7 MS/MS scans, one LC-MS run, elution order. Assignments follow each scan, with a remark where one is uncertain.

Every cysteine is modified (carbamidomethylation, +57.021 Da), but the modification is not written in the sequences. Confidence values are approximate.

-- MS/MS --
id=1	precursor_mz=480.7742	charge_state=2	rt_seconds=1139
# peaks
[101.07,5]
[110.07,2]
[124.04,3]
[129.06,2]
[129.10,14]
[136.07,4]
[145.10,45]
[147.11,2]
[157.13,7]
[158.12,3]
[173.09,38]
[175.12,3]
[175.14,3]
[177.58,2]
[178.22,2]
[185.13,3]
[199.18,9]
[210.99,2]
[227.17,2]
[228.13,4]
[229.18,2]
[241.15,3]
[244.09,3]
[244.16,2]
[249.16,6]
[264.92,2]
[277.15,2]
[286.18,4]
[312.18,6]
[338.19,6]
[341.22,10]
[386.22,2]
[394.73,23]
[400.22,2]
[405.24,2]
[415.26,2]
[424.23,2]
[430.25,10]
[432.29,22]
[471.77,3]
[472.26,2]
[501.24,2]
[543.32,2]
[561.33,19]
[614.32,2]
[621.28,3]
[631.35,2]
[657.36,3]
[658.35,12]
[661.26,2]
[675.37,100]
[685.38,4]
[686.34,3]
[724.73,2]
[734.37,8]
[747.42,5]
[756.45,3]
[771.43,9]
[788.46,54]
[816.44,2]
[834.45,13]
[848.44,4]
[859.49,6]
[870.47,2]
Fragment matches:
| m/z | ion |
|---|---|
| 147.11 | y1 |
| 432.29 | y3 |
| 561.33 | y4 |
| 675.37 | y5 |
| 338.19 | y5(2+) |
| 788.46 | y6 |
| 394.73 | y6(2+) |
| 859.49 | y7 |
| 430.25 | y7(2+) |
| 173.09 | b2 |
| 286.18 | b3 |
| 400.22 | b4 |
| 129.10 | y1-18 |
| 415.26 | y3-17 |
| 543.32 | y4-18 |
| 657.36 | y5-18 |
| 658.35 | y5-17 |
| 771.43 | y6-17 |
| 386.22 | y6-17(2+) |
| 145.10 | a2 |
| 471.77 | precursor-18(2+) |
| 472.26 | precursor-17(2+) |
| 157.13 | AI-28 internal |
| 185.13 | AI internal |
| 228.13 | IN internal |
| 244.09 | NE internal |
Top candidate: TAINETR(me2)K
Est. probability: 75%
Competing matches: TAINETRK(me2) (prob. 15%)
The peaks do not settle the modification site.
From protein: FeS assembly ATPase SufC (Fjoh_1182, A5FKQ6)
Protein's organism: Flavobacterium johnsoniae

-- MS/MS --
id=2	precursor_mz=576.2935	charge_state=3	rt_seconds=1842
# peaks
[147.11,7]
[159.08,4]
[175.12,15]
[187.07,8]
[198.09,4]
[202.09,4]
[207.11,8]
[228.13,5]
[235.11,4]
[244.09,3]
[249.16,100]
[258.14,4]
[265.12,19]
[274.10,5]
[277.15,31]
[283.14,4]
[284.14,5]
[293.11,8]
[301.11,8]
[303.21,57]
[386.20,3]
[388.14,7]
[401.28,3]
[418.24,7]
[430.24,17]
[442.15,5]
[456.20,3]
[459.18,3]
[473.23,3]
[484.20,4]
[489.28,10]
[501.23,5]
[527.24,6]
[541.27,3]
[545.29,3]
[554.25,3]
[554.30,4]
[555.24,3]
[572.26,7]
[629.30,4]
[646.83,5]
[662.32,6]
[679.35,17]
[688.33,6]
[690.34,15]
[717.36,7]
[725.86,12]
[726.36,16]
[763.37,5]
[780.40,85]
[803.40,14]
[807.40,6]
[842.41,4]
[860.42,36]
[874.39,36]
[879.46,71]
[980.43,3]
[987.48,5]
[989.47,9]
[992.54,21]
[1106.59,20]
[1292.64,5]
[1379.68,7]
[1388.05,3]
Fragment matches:
| m/z | ion |
|---|---|
| 175.12 | y1 |
| 303.21 | y2 |
| 418.24 | y3 |
| 489.28 | y4 |
| 679.35 | y5 |
| 780.40 | y6 |
| 879.46 | y7 |
| 992.54 | y8 |
| 1106.59 | y9 |
| 1292.64 | y11 |
| 646.83 | y11(2+) |
| 1379.68 | y12 |
| 690.34 | y12(2+) |
| 725.86 | y13(2+) |
| 807.40 | y14(2+) |
| 277.15 | b2 |
| 662.32 | y5-17 |
| 763.37 | y6-17 |
| 545.29 | y9-17(2+) |
| 249.16 | a2 |
| 159.08 | AS internal |
| 187.07 | GE internal |
| 207.11 | YA-28 internal |
| 228.13 | NL internal |
| 235.11 | YA internal |
| 244.09 | EN internal |
| 274.10 | SGE internal |
| 301.11 | GEN internal |
| 388.14 | SGEN internal |
| 726.36 | y13(2+)+i |
Top candidate: IYASGENLVTW(kyn)ADKR
Est. probability: 90%
Precursor mass error: -5.7 ppm
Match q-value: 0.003
From protein: SusC-like TonB-dependent receptor (Fjoh_4814, A5FAF5)
Protein's organism: Flavobacterium johnsoniae

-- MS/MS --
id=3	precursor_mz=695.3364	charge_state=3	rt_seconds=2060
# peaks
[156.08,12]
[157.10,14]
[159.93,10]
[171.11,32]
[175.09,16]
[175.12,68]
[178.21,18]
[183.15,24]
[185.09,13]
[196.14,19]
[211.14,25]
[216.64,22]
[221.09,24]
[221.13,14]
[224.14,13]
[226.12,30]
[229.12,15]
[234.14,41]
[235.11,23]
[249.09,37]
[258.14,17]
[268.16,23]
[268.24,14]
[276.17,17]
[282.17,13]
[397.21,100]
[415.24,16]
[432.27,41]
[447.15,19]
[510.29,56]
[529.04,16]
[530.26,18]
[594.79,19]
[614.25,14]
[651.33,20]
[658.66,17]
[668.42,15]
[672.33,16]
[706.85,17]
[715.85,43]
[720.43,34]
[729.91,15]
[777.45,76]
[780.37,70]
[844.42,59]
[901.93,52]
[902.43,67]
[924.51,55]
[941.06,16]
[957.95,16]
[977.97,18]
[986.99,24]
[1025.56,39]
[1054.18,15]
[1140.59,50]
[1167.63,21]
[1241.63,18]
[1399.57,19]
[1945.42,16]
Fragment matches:
| m/z | ion |
|---|---|
| 234.14 | y2 |
| 397.21 | y3 |
| 510.29 | y4 |
| 720.43 | y6 |
| 777.45 | y7 |
| 924.51 | y8 |
| 1025.56 | y9 |
| 1140.59 | y10 |
| 1241.63 | y11 |
| 229.12 | b2 |
| 258.14 | a3 |
| 268.16 | GPI internal |
Top candidate: VEGMHRMTDTFGPIIYSK isolated at M+2
Est. probability: 90%
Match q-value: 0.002
From protein: RagB/SusD domain protein (Fjoh_4558, A5FB66)
Protein's organism: Flavobacterium johnsoniae

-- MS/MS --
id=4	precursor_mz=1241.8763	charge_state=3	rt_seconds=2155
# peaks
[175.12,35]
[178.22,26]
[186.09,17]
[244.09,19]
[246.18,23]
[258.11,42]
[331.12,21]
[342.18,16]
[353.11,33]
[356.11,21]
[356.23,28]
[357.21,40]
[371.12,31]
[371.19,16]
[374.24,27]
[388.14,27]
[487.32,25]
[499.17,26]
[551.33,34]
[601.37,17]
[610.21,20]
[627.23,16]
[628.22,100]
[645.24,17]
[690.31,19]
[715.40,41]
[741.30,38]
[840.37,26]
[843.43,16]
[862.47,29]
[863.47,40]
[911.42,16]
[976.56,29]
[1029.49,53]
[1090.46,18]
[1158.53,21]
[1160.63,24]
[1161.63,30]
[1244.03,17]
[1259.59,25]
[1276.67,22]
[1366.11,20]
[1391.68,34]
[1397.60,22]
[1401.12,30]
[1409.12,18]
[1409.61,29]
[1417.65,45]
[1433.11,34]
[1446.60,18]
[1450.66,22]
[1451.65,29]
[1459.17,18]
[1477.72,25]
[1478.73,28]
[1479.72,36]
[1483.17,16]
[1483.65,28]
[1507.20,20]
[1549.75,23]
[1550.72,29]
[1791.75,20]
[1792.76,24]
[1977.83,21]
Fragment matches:
| m/z | ion |
|---|---|
| 175.12 | y1 |
| 551.33 | y4 |
| 843.43 | y6 |
| 1029.49 | y8 |
| 1158.53 | y9 |
| 1417.65 | y12 |
| 1397.60 | y25(2+) |
| 1433.11 | y26(2+) |
| 186.09 | b2 |
| 388.14 | b4 |
| 645.24 | b6 |
| 1791.75 | y15-64 |
| 1401.12 | y26-64(2+) |
| 371.12 | b4-17 |
| 499.17 | b5-17 |
| 627.23 | b6-18 |
| 628.22 | b6-17 |
| 741.30 | b7-17 |
| 840.37 | b8-17 |
| 331.12 | SDQ internal |
| 371.19 | QEL internal |
| 1792.76 | y15-64+i |
Top candidate: ANSDQELVAGSVAATEHSVM(ox)CMGTTEGEYETFKR isolated at M+2
Est. probability: 55%
Competing matches: ANSDQELVAGSVAATEHSVMCM(ox)GTTEGEYETFKR isolated at M+2 (prob. 30%); another sequence or form (prob. 15%)
The peaks do not settle the modification site.
From protein: Nicotinamide phosphoribosyltransferase (Fjoh_0745, A5FLZ1)
Protein's organism: Flavobacterium johnsoniae

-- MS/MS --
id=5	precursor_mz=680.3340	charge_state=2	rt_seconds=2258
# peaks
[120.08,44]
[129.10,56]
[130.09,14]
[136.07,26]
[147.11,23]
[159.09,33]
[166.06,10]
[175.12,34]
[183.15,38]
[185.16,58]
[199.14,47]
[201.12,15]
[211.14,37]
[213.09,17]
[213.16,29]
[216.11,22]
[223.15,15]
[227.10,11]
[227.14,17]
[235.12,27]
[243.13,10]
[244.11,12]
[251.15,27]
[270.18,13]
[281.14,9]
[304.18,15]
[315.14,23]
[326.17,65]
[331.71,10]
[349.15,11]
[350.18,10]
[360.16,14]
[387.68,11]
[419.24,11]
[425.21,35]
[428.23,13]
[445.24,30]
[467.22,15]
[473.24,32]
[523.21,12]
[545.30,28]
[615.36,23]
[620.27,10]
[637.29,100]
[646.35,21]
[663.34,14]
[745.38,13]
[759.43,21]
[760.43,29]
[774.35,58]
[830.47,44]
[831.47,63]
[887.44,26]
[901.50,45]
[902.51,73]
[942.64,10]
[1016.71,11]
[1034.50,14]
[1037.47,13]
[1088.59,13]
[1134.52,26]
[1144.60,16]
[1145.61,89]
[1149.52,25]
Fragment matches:
| m/z | ion |
|---|---|
| 175.12 | y1 |
| 425.21 | y3 |
| 637.29 | y5 |
| 774.35 | y6 |
| 387.68 | y6(2+) |
| 887.44 | y7 |
| 1034.50 | y8 |
| 1149.52 | y9 |
| 211.14 | b2 |
| 326.17 | b3 |
| 473.24 | b4 |
| 523.21 | y4-17 |
| 620.27 | y5-17 |
| 183.15 | a2 |
| 445.24 | a4 |
| 120.08 | imm. F |
| 136.07 | imm. Y |
Top candidate: (+26)-IADFIHPDYSR
Est. probability: 85%
Competing matches: another sequence or form (prob. 15%)
Precursor mass error: -6.2 ppm
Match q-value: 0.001
From protein: Diacylglycerol kinase (Fjoh_2113, A5FI24)
Protein's organism: Flavobacterium johnsoniae

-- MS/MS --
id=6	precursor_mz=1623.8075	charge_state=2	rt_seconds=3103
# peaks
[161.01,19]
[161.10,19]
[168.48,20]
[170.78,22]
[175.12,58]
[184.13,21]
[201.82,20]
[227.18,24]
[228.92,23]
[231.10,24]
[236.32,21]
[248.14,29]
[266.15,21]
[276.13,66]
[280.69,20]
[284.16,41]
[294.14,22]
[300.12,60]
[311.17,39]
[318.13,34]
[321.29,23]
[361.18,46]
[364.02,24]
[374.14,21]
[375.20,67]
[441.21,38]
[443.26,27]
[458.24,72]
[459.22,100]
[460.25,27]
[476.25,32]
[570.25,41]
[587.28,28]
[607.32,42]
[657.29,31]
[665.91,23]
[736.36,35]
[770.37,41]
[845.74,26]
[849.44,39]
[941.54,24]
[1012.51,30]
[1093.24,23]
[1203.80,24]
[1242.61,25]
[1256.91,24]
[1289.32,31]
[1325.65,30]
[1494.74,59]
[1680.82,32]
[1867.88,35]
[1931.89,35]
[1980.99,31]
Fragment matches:
| m/z | ion |
|---|---|
| 175.12 | y1 |
| 361.18 | y3 |
| 460.25 | y4 |
| 607.32 | y5 |
| 736.36 | y6 |
| 849.44 | y7 |
| 1012.51 | y8 |
| 1931.89 | y17 |
| 276.13 | b2 |
| 375.20 | b3 |
| 476.25 | b4 |
| 1980.99 | y18-64 |
| 458.24 | b4-18 |
| 459.22 | b4-17 |
| 587.28 | b5-18 |
| 248.14 | a2 |
| 266.15 | PVS-18 internal |
| 284.16 | PVS internal |
| 300.12 | TES-18 internal |
| 318.13 | TES internal |
Top candidate: QFVTESLPVSLIGMNAGLM(ox)TQYLEFVADR isolated at M+1
Est. probability: 65%
Competing matches: QFVTESLPVSLIGM(ox)NAGLMTQYLEFVADR isolated at M+1 (prob. 20%)
The peaks do not settle the modification site.
From protein: ribonucleoside-diphosphate reductase (Fjoh_0522, A5FMM1)
Protein's organism: Flavobacterium johnsoniae

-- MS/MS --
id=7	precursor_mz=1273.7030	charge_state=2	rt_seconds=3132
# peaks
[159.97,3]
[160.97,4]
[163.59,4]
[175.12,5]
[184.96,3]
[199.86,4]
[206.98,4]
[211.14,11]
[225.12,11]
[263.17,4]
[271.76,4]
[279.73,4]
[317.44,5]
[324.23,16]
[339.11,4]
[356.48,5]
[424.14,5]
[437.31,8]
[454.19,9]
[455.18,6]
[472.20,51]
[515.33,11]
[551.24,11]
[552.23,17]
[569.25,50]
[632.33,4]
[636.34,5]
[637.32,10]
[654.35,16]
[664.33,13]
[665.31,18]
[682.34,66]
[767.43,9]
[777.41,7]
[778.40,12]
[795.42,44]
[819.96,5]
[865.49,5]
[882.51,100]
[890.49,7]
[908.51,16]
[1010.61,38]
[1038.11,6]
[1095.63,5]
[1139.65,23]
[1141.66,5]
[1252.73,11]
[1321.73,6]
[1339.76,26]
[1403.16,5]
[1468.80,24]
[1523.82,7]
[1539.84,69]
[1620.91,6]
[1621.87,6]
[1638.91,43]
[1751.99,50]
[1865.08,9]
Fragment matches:
| m/z | ion |
|---|---|
| 175.12 | y1 |
| 515.33 | y5 |
| 882.51 | y9 |
| 1010.61 | y10 |
| 1139.65 | y11 |
| 1252.73 | y12 |
| 1339.76 | y13 |
| 1468.80 | y14 |
| 1539.84 | y15 |
| 1638.91 | y16 |
| 819.96 | y16(2+) |
| 1751.99 | y17 |
| 1865.08 | y18 |
| 1038.11 | y20(2+) |
| 472.20 | b4 |
| 569.25 | b5 |
| 682.34 | b6 |
| 795.42 | b7 |
| 908.51 | b8 |
| 865.49 | y9-17 |
| 1620.91 | y16-18 |
| 1621.87 | y16-17 |
| 225.12 | b2-18 |
| 454.19 | b4-18 |
| 455.18 | b4-17 |
| 551.24 | b5-18 |
| 552.23 | b5-17 |
| 664.33 | b6-18 |
| 665.31 | b6-17 |
| 777.41 | b7-18 |
| 778.40 | b7-17 |
| 890.49 | b8-18 |
| 654.35 | a6 |
| 767.43 | a7 |
| 211.14 | PL internal |
| 324.23 | PLI internal |
| 437.31 | PLIL internal |
Top candidate: (ac)-LSDNPLILVAESLEKPGNVGAVLR
Est. probability: 60%
Competing matches: another sequence or form (prob. 40%)

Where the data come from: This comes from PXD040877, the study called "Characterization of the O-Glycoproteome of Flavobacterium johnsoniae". The origin of the sample is Flavobacterium johnsoniae UW101. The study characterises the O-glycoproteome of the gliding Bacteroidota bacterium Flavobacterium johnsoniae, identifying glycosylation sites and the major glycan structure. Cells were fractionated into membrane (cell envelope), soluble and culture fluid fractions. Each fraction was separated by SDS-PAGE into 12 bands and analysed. Recorded for this sample: strain: UW101; material: soluble fraction; extract: SDS-PAGE gel bands, trypsin digest. Digestion enzyme: trypsin. The data come from Orbitrap Fusion Lumos.